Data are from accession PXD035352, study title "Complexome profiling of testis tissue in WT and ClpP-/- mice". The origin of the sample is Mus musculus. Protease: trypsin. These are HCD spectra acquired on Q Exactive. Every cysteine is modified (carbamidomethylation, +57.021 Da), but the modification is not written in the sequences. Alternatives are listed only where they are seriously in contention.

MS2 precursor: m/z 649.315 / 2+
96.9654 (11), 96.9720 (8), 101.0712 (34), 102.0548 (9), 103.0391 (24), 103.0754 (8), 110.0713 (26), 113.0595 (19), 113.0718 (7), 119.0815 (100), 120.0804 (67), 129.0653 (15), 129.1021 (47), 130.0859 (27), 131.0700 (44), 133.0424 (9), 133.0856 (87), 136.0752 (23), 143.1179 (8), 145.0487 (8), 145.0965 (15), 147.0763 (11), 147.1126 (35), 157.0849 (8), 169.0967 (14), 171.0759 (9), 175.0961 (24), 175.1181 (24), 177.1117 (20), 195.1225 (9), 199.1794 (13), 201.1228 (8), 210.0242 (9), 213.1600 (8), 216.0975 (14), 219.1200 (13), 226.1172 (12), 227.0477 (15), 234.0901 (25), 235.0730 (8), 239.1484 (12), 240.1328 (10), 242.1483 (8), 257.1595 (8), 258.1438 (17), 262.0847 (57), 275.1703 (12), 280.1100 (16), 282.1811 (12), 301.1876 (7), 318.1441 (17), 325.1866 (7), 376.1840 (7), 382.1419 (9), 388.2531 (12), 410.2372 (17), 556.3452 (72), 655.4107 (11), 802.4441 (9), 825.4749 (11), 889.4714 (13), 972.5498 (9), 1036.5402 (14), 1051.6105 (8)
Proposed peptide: TCFSM[Oxidation]VPALQK (almost certain, 99%)
Modifications: oxidation on M5
Formula: C56H92N14O17S2
Calculated monoisotopic mass: 1296.6206 Da
Intensity explained: 42%
Bonds covered: 8 of 10
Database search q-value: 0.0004
Precursor neutral mass: 1296.615 Da
Assignments: 101.0712 [Imm-Q], 120.0804 [Imm-F], 129.1021 [y1-H2O], 130.0859 [y1-NH3], 133.0424 [Imm-C(cam)], 147.1126 [y1], 234.0901 [a2], 257.1595 [y2-H2O], 258.1438 [y2-NH3], 262.0847 [b2], 275.1703 [y2], 282.1811 [internal-PAL], 382.1419 [internal-FSM[Oxidation]], 388.2531 [y3], 410.2372 [internal-PALQ], 556.3452 [y5], 655.4107 [y6], 802.4441 [y7], 825.4749 [y8-CH4SO], 889.4714 [y8], 972.5498 [y9-CH4SO], 1036.5402 [y9]